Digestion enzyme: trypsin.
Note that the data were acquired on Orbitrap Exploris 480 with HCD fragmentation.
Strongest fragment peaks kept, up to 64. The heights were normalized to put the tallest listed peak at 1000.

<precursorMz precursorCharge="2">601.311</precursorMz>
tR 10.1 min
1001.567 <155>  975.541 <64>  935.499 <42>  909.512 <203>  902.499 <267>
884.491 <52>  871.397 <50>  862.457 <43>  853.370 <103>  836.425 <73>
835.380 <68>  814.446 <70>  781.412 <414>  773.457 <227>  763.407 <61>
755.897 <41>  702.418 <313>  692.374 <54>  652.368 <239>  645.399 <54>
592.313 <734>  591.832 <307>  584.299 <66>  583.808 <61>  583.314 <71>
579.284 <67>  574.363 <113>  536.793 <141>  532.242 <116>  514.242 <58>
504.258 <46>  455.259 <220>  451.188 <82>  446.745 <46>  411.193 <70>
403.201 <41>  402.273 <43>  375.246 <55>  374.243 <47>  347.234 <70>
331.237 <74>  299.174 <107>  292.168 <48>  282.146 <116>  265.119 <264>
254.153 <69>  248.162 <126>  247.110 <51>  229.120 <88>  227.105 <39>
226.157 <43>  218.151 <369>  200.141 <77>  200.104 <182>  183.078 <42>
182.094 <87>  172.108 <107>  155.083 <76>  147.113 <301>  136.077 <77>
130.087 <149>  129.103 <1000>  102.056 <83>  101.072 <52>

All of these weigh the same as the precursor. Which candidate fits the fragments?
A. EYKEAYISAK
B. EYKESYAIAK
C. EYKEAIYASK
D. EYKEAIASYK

EYKESYAIAK, listed as B. b and y ions matched to peaks: 7 for A, 10 for B, 6 for C and 7 for D.

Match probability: 99%
Ion assignments: 102.056: a1; 129.103: y1-H2O; 130.087: y1-NH3; 136.077: immonium Y; 147.113: y1; 200.141: y2-H2O; 218.151: y2; 265.119: a2; 292.168: internal YK; 331.237: y3; 402.273: y4; 403.201: b3-H2O; 446.745: y8-NH3++; 451.188: internal ESYA; 455.259: y8++; 532.242: b4-H2O; 536.793: y9++; 592.313: prec-H2O++; 652.368: y6; 763.407: y7-H2O; 781.412: y7; 853.370: b7-H2O; 871.397: b7; 909.512: y8